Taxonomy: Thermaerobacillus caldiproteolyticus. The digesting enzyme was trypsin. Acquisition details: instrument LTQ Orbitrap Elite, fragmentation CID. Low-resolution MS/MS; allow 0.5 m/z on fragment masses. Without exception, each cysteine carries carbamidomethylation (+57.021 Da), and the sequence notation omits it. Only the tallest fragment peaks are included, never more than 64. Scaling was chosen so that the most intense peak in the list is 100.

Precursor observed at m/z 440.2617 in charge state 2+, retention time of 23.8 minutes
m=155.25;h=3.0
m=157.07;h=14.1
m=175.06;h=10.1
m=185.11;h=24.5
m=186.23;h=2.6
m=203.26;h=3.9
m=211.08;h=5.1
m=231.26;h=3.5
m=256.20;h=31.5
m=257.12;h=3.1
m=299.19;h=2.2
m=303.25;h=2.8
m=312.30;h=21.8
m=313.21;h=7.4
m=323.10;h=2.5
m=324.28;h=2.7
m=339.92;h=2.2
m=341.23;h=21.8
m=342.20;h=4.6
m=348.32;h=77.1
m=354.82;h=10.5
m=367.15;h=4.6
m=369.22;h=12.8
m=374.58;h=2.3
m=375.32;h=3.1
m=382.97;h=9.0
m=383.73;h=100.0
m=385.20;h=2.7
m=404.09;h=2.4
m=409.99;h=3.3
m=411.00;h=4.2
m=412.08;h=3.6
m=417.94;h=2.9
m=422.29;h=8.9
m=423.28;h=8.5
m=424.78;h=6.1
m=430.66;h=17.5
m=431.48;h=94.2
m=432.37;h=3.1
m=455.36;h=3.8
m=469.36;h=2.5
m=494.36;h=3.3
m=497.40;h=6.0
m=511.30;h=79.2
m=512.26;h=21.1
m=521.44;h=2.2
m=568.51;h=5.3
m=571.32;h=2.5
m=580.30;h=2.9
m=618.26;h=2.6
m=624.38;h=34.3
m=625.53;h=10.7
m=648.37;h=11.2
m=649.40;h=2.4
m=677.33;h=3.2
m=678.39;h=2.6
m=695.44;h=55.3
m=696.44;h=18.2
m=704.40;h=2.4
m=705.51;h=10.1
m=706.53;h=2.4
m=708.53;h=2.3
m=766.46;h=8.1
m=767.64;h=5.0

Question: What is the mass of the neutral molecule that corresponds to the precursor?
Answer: Taking the proton mass 1.00728 off the m/z and then multiplying by 2 gives 878.509 Da.

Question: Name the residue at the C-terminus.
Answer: Arginine (R)

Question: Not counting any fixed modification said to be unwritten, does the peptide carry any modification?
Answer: Modifications to report: none.

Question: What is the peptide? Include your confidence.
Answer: IAAIQAHR
Confidence in the match: secure
Competing matches: none

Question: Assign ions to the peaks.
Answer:
ion	m/z
a2 or y1-H2O	157.07
y1	175.06
b2	185.11
b3	256.20
y2	312.30
a4	341.23
y6++	348.32
b4	369.22
y7++	383.73
p-H2O++	431.48
a5	469.36
y4-NH3	494.36
b5	497.40
y4	511.30
y4 isotope	512.26
b6	568.51
y5	624.38
y5 isotope	625.53
y6	695.44
y6 isotope	696.44
b7	705.51
b7 isotope	706.53
y7	766.46
y7 isotope	767.64

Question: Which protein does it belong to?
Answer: Bacillithiol biosynthesis deacetylase BshB2 (HNR31_003275, A0A7V9Z9E8), residues 177 to 184.

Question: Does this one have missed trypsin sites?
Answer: None.